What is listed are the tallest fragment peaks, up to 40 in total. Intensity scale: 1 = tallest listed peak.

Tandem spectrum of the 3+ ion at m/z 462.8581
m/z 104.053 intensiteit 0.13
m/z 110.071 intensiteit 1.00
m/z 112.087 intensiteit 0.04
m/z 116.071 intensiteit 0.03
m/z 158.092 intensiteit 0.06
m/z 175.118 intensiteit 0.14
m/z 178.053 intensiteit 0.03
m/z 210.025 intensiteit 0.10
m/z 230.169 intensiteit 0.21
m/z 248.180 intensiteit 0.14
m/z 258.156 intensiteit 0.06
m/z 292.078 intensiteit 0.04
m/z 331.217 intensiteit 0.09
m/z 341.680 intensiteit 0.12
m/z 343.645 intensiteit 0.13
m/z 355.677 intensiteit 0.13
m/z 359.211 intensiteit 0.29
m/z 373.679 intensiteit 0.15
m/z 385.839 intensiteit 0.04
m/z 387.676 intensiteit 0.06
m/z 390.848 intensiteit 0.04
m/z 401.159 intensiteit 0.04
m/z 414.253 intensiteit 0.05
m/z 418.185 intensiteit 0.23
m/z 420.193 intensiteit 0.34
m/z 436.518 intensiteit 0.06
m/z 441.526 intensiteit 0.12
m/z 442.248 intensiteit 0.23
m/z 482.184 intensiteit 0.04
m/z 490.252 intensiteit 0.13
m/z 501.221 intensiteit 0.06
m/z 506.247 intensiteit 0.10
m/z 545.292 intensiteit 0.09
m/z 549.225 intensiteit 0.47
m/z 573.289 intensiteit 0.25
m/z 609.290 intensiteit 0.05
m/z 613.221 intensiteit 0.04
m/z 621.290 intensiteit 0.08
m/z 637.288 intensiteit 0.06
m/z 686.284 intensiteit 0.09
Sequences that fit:
#1 [TMT6plex]-EMM[Oxidation]HMC[Carbamidomethyl]M[Oxidation]R, probability 45%
#2 [TMT6plex]-EM[Oxidation]MHMC[Carbamidomethyl]M[Oxidation]R, probability 30%
#3 [TMT6plex]-EMM[Oxidation]HM[Oxidation]C[Carbamidomethyl]MR, probability 10%
#4 [TMT6plex]-EM[Oxidation]MHM[Oxidation]C[Carbamidomethyl]MR, probability 10%
Peak labels (first sequence): 175.12 is y1, 482.18 is y3, 613.22 is y4, 359.21 is b1, 490.25 is b2, 637.29 is b3, 387.68 is b4++, 158.09 is y1-NH3, 258.16 is y2-CH4SO, 418.19 is y3-CH4SO, 549.23 is y4-CH4SO, 686.28 is y5-CH4SO, 573.29 is b3-CH4SO, 331.22 is a1, 609.29 is a3, 441.53 is precursor-CH4SO+++, 104.05 is imm(M), 110.07 is imm(H), 112.09 is imm(R-NH3), 230.17 is cleaved tag

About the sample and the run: The biological material was derived from Mus musculus. The sample: material: CD4+ T cell blasts; extract: streptavidin affinity purification; mixed: p110δ-AviTag vs control pull-down, unstimulated vs TCR-stimulated. Cleaved with trypsin. Run on Q Exactive Plus, fragmented with HCD.